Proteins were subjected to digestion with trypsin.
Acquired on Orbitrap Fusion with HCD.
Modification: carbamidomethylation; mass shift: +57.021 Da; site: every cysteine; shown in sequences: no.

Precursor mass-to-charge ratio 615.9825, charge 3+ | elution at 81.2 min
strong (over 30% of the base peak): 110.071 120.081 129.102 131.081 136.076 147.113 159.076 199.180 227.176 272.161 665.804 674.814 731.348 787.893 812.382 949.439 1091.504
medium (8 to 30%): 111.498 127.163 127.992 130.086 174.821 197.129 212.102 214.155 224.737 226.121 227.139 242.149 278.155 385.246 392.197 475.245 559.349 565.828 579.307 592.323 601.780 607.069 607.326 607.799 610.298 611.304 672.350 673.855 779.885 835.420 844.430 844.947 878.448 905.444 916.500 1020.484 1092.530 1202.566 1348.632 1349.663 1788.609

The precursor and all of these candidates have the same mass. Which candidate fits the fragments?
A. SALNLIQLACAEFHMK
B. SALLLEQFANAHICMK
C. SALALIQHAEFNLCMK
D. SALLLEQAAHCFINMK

The answer is D.

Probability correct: 99%
Peaks accounted for:
y1	147.113
y2	278.155
y3	392.197
y6	812.382
y7	949.439
y8	1020.484
y9	1091.504
y10^2+	610.298
y11	1348.632
y11^2+	674.814
y12^2+	731.348
y13^2+	787.893
y14^2+	844.430
b2	159.076
b3	272.161
b4	385.246
y1-H2O	129.102
y1-NH3	130.086
y10-NH3	1202.566
y10-NH3^2+	601.780
y11-H2O^2+	665.804
y14-H2O^2+	835.420
a2	131.081
int. LL-CO	199.180
int. LL	227.176
imm H	110.071
imm F	120.081